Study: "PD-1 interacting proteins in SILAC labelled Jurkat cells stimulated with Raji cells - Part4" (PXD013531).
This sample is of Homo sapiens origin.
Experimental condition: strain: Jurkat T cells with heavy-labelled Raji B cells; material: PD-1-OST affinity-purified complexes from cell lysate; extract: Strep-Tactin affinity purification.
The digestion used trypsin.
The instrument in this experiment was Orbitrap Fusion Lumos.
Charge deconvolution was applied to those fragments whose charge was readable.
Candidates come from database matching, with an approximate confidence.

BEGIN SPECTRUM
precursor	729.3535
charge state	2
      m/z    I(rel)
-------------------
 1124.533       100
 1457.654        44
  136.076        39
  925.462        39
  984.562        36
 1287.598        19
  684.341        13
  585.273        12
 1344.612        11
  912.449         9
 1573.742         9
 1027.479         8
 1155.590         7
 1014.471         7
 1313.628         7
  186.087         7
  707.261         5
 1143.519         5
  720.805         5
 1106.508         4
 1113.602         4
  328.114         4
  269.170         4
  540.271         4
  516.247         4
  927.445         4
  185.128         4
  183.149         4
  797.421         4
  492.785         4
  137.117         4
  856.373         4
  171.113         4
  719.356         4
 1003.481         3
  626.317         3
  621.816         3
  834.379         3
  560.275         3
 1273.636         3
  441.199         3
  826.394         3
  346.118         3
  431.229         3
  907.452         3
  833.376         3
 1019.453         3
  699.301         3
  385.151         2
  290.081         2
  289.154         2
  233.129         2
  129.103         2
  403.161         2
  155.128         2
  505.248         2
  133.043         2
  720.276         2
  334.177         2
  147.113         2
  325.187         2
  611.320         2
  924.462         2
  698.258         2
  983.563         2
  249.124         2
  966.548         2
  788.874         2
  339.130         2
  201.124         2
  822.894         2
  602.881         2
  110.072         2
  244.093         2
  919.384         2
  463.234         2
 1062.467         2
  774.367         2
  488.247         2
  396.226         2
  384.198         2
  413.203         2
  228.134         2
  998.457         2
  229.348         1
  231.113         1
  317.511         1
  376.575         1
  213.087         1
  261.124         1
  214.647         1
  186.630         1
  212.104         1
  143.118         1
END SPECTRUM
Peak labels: 1124.533 (y10) | 136.076 (imm Y) | 1287.598 (y11) | 684.341 (y6) | 585.273 (y5) | 1344.612 (y12) | 912.449 (y8) | 1027.479 (y9) | 328.114 (internal PDD) | 269.170 (y2) | 797.421 (y7) | 137.117 (y1-H2O) | 171.113 (b2) | 441.199 (internal PDDI) | 431.229 (b4) | 233.129 (internal YP-CO) | 155.128 (y1) | 334.177 (b3) | 774.367 (b7) | 384.198 (y3) | 213.087 (internal PD) | 261.124 (internal YP) | 143.118 (a2)
Sequences that fit:
#1 IGYPDDIVSNDNK(+8) - near certain, 99%
Mods: a heavy SILAC label on K13
Monoisotopic mass: 1456.6925 Da
Precursor mass error: -0.1 ppm
Share of listed intensity explained: 45%
Backbone bonds with an ion: 11 of 12
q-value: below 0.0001
Protein match: Neprilysin (MME, P08473)
Precursor neutral mass: 1456.692 Da
Order taken from the database: S9-N10